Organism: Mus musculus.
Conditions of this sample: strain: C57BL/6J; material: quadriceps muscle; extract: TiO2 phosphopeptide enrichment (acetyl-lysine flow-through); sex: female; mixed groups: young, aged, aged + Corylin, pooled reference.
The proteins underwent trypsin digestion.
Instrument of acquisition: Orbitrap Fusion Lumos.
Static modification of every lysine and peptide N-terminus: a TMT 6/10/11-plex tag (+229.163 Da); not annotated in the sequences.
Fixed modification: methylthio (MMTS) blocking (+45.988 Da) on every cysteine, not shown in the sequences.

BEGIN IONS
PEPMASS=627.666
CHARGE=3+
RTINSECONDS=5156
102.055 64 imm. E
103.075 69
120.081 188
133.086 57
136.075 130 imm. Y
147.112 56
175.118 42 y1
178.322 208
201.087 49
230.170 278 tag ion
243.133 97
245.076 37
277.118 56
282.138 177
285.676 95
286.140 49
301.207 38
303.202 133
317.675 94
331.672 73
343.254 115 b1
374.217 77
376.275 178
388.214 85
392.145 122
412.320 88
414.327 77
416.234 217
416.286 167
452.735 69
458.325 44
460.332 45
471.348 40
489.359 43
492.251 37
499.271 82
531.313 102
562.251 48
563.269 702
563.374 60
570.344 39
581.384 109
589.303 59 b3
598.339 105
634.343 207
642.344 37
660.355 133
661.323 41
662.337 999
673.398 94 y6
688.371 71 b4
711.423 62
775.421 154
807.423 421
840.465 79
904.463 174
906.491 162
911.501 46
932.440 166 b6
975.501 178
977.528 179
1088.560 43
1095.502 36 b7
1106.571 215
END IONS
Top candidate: LPCVEDYLSAILNR
Posterior probability: 90%
PTMs: only the fixed ones
Chemical formula: C80[13C]4H138N19[15N]O24S2
Theoretical neutral mass: 1879.9739 Da
Intensity explained: 13%
Cleavages seen: 7 of 13
Organism: Mus musculus
Residues whose order the peaks leave open: P2-C3, E5-D6, S9-N13